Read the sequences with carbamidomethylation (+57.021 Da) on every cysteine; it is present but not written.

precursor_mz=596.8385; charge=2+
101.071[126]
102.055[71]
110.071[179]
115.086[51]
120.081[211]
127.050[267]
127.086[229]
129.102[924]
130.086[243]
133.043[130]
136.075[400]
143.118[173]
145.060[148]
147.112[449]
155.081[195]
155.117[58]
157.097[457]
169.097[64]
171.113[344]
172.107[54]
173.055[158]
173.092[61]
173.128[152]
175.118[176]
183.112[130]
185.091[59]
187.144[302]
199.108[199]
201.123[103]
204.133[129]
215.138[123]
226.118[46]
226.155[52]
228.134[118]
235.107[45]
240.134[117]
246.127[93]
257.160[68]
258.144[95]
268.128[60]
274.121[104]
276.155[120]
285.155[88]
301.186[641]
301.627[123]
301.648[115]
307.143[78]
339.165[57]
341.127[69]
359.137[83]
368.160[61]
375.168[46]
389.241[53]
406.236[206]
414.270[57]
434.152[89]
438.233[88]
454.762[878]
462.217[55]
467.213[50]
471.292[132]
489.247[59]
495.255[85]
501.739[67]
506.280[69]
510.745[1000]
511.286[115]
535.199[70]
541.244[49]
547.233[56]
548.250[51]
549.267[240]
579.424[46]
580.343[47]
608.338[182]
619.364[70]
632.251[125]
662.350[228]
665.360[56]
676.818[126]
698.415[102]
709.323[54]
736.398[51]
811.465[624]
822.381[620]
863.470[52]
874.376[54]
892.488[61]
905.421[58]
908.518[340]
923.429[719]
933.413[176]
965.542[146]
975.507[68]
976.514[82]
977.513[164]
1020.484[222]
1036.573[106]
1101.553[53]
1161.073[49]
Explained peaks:
102.055 → immonium E
120.081 → immonium F
129.102 → y1-H2O+
130.086 → y1-NH3+
147.112 → y1+
258.144 → y2-H2O+
276.155 → y2+
301.186 → b3+
414.270 → b4+
438.233 → y8-NH3++
471.292 → b5+
892.488 → y8+
Best hit: KTALGKFNGEK
Probability: 0.90
Mods: none
Molecular formula: C53H89N15O16
Precursor error: +1.1 ppm
Matched intensity: 18%
Backbone bonds with an ion: 5 of 10
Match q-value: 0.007
Neutral mass: 1191.662 Da
Residues whose order the peaks leave open: K1-A3, K6-G9

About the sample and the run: Enzyme used for proteolysis: trypsin. How were the spectra acquired? On Q Exactive HF-X, using HCD.